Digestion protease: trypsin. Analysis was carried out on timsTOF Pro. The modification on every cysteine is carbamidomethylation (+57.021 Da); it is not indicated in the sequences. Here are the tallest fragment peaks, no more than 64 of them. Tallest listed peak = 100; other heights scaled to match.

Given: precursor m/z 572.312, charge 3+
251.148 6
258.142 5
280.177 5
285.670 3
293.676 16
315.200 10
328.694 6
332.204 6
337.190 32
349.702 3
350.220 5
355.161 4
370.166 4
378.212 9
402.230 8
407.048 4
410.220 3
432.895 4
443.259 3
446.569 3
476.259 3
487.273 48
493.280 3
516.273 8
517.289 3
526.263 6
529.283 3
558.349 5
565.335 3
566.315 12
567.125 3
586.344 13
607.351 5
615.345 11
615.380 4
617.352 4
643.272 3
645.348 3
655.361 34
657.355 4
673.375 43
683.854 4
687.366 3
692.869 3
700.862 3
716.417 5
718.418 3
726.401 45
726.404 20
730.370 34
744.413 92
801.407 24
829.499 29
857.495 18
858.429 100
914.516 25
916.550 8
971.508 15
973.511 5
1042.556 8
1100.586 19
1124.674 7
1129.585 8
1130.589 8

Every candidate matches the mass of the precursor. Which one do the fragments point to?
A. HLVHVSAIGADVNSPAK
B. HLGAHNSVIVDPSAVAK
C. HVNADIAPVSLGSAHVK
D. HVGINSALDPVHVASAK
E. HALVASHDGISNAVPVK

Best fit: A

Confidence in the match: 0.99
Explained peaks:
- 251.148: b2
- 258.142: internal VSA
- 293.676: b5^2
- 315.200: y3
- 332.204: b3-H2O
- 337.190: b6^2
- 350.220: b3
- 402.230: y4
- 487.273: b4
- 493.280: b10^2
- 516.273: y5
- 558.349: a5
- 566.315: prec-H2O^3
- 586.344: b5
- 615.345: y6
- 655.361: b6-H2O
- 657.355: b13^2
- 673.375: b6
- 700.862: b14^2
- 716.417: a7
- 726.404: b7-H2O
- 730.370: y7
- 744.413: b7
- 801.407: y8
- 829.499: a8
- 857.495: b8
- 858.429: y9
- 914.516: b9
- 971.508: y10
- 1042.556: y11
- 1100.586: b11
- 1129.585: y12
- 1130.589: y12+i